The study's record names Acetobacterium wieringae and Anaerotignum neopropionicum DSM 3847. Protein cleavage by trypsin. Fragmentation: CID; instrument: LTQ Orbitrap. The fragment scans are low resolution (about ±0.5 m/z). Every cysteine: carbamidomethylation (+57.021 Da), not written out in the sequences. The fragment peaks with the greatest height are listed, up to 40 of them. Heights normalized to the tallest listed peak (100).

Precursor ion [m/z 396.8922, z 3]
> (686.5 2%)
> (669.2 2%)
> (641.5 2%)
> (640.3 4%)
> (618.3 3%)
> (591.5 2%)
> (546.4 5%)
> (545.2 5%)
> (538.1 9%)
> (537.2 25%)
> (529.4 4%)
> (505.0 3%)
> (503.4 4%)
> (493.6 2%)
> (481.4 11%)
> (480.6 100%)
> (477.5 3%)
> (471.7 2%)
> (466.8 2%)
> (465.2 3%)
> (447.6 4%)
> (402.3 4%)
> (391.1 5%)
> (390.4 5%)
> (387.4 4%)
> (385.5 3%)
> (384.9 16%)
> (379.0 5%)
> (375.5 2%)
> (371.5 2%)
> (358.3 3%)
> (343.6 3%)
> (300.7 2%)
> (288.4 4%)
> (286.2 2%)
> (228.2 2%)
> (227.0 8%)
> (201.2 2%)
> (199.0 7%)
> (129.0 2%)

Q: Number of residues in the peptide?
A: It contains 10 residues.

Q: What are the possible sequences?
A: {"LKLTDDTNIR": "high, 99%"}

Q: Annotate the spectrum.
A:
286.2,b5²⁺
288.4,y2
402.3,y3
503.4,y4
618.3,y5
686.5,b6

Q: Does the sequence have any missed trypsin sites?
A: The enzyme failed to cut after K2, giving a count of 1.

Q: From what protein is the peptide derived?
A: Glycosyltransferase family 2 protein (FXB42_03575, A0A5D0WUT0, Acetobacterium wieringae), residues 96 to 105 (not unique: other genes encoding it, 1).